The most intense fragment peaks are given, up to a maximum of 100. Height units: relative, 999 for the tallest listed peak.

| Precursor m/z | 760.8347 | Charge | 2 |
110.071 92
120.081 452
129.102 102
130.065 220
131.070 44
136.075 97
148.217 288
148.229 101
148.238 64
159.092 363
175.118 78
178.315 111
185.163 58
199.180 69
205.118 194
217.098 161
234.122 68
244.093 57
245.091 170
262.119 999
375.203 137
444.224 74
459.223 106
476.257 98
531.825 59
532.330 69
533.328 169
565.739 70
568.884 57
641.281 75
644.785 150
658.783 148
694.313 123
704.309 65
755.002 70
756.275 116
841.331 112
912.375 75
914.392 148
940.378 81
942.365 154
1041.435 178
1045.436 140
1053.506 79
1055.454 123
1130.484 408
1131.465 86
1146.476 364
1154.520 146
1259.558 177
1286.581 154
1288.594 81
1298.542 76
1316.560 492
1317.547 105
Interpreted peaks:
205.12 → y2 +VS
1045.44 → y9
1146.48 → y10 +T
1259.56 → y11 +I
262.12 → b2 +FN
375.20 → b3 +I
476.26 → b4 +T
914.39 → b8
1130.48 → b10 +SE
565.74 → b10++
1316.56 → b11 +W
658.78 → b11++
245.09 → b2-NH3
459.22 → b4-NH3
1298.54 → b11-H2O
234.12 → a2
110.07 → imm. H
120.08 → imm. F
159.09 → imm. W
Assignment: FNITEDGHSEWVS (confidence 0.99)
Modified residues: none
Explained intensity: 55%
Backbone bonds with an ion: 6 of 12
Peptide ends: one end was not made by the enzyme

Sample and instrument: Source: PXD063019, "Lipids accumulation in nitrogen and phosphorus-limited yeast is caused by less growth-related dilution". The study covers Yarrowia lipolytica and Rhodotorula toruloides. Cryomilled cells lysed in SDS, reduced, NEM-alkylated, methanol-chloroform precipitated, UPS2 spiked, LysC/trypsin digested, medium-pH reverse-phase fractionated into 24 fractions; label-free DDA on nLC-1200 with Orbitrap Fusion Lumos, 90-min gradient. Protease used: trypsin. The peptide ions were fragmented by HCD.